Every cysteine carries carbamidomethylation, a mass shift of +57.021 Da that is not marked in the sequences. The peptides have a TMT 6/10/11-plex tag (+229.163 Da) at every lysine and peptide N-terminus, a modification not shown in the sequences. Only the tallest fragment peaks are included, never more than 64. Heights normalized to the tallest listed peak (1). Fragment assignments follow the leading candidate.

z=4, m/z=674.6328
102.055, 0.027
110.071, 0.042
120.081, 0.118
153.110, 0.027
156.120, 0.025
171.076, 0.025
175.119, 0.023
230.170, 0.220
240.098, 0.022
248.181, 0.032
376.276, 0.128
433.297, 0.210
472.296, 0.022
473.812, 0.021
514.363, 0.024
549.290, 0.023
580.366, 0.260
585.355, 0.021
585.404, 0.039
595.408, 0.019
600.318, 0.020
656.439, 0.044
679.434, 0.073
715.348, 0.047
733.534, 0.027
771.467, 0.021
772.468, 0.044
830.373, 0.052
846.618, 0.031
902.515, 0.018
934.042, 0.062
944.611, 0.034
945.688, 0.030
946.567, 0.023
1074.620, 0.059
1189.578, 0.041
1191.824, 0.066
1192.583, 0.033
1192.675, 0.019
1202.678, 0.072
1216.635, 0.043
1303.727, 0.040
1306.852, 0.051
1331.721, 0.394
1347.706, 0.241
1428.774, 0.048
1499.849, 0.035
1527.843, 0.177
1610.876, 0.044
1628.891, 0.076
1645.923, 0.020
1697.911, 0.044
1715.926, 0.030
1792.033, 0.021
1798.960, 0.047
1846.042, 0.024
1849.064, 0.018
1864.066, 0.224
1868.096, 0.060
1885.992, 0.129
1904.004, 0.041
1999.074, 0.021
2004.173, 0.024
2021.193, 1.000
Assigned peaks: {"376.28": "y1 +K", "433.30": "y2 +G", "580.37": "y3 +F", "679.43": "y4 +V", "946.57": "b4", "1074.62": "b5 +Q", "1202.68": "b6 +Q", "1331.72": "b7 +E", "1428.77": "b8 +P", "1527.84": "b9 +V", "1628.89": "b10 +T", "1715.93": "b11 +S", "1904.00": "b13 +TS", "1610.88": "b10-H2O", "1697.91": "b11-H2O", "1798.96": "b12-H2O", "1885.99": "b13-H2O", "1999.07": "b14-H2O", "1303.73": "a7", "1499.85": "a9", "102.06": "Imm-E", "120.08": "Imm-F", "230.17": "whole tag"}
Putative IDs:
- TEEKQQEPVTSTSLVFGK (confidence 0.99)
Modifications: only the fixed ones; Theoretical neutral mass: 2694.5048 Da; Error: -1.0 ppm; Explained intensity: 46%; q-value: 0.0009; Source protein: Nuclear pore complex protein Nup153 (NUP153, P49790); Residues: 1103-1120

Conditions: The sample material stems from Homo sapiens. Digestion protease: trypsin. Instrument: Q Exactive HF-X. The software merged each recognised isotope cluster into one peak at charge 1.